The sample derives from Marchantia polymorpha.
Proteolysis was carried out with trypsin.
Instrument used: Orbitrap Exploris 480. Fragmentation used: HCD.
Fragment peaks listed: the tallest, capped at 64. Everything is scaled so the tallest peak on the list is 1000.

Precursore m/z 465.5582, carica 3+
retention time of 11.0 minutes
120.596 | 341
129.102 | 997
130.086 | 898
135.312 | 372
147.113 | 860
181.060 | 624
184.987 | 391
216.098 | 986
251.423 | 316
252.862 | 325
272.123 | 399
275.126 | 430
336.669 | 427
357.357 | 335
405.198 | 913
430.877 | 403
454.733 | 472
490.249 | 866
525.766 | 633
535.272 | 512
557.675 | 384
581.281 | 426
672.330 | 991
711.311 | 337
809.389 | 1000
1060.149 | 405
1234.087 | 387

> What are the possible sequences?
SQEAAVHHETSAK (prob. 99%)

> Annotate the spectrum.
y1-H2O 129.102
y1-NH3 130.086
y1 147.113
b2 216.098
EAA internal 272.123
HH internal 275.126
y6++ 336.669
y7++ 405.198
y8++ 454.733
y9++ 490.249
y10++ 525.766
y5 535.272
y11-H2O++ 581.281
y6 672.330
y7 809.389

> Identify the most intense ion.
m/z: 809.389 | Ion: y7 | Description: the last 7 residues (HHETSAK), charge 1+

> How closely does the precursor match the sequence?
Calc. m/z 465.5601, error -4.2 ppm.

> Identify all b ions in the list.
b2.